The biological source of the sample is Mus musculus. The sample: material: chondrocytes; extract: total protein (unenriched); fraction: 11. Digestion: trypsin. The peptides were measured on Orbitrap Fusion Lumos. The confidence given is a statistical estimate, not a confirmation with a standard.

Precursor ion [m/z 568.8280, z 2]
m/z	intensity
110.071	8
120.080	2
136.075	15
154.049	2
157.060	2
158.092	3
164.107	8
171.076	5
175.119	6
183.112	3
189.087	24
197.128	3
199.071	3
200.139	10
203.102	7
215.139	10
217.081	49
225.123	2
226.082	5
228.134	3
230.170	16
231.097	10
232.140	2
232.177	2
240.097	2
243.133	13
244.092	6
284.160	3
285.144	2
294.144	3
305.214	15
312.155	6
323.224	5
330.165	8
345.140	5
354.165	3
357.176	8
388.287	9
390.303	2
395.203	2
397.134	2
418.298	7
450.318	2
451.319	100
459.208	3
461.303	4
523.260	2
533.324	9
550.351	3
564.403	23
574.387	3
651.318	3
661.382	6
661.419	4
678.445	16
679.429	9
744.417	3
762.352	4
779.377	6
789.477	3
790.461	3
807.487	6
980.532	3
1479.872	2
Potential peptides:
- SELENIK[+304.2071] (prob. 0.98)
Molecular formula: C43[13C]7H86N10[15N]2O17
Calculated monoisotopic mass: 1135.6409 Da
Precursor mass error: +0.4 ppm
Explained intensity: 62%
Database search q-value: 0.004
Protein: Sphingosine-1-phosphate lyase 1 (Sgpl1, Q8R0X7)
Residues the ladder does not order: S1-E2
Fragment matches:
451.32,y1
217.08,b2
189.09,a2
564.40,y2
678.45,y3
305.21,cleaved tag
243.13,EL internal
200.14,NI-CO internal
215.14,EL-CO internal
330.17,b3
357.18,LEN internal
807.49,y4
312.16,b3-H2O
244.09,EN internal
226.08,EN-H2O internal
661.42,y3-NH3
199.07,b2-H2O
790.46,y4-NH3
789.48,y4-H2O
459.21,b4
228.13,NI internal
225.12,EL-H2O internal